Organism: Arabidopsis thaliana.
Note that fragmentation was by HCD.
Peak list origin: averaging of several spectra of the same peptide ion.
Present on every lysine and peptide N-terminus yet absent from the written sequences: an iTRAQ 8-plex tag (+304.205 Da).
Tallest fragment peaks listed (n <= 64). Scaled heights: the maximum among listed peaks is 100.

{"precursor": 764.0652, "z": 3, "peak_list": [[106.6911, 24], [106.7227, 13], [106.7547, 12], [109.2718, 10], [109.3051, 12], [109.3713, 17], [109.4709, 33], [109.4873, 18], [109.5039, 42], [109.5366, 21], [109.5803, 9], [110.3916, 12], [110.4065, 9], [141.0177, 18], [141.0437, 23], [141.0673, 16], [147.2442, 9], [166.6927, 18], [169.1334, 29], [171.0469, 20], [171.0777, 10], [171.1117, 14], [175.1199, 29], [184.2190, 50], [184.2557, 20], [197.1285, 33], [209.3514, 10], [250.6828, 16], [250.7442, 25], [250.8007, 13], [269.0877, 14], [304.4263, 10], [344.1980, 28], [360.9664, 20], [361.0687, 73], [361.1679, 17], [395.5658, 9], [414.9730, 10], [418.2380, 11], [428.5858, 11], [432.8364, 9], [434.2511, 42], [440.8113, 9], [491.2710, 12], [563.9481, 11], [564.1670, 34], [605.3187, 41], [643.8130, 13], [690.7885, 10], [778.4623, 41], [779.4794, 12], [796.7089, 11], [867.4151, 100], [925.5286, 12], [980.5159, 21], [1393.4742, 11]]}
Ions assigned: 175.1199 (y1); 778.4623 (y6); 925.5286 (y7); 434.2511 (b1); 491.2710 (b2); 605.3187 (b3); 867.4151 (b5); 980.5159 (b6); 418.2380 (y3-NH3); 344.1980 (int. FPV)
Possible identities:
#1 EGNFDLVGNN(deam)FPVFFIR, 55%
#2 EGNFDLVGN(deam)NFPVFFIR, 45%
Protein match: Catalase-2 (CAT2, P25819)
Species: Arabidopsis thaliana